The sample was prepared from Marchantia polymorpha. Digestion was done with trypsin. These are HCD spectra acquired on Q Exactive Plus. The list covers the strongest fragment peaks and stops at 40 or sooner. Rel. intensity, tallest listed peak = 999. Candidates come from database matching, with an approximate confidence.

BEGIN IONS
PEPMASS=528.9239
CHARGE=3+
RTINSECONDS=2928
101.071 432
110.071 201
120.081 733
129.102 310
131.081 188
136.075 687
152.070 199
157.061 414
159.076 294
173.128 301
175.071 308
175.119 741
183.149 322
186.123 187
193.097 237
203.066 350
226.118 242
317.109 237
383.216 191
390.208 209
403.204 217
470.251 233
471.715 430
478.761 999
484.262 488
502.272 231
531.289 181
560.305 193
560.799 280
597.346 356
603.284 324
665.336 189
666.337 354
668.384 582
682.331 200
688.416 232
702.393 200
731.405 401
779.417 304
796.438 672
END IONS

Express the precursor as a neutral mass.
Evaluating 3 × (m/z − 1.00728) gives 1583.750 Da.

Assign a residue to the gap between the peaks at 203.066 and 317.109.
Spacing 114.043 -> asparagine (N), residue mass 114.043.

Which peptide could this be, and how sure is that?
  SDNMQNVQALTHAR 99%

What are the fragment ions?
y1: 175.119
y3: 383.216
y4: 484.262
y5: 597.346
y6: 668.384
y7: 796.438
b2: 203.066
b3: 317.109
y7-NH3: 779.417
y7-NH3++: 390.208
y10-H2O++: 560.305
y10-NH3++: 560.799
a2: 175.071
Imm-Q: 101.071
Imm-H: 110.071

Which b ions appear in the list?
b2 and b3.

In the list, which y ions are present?
y1, y3, y4, y5, y6 and y7.

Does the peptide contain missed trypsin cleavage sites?
Zero.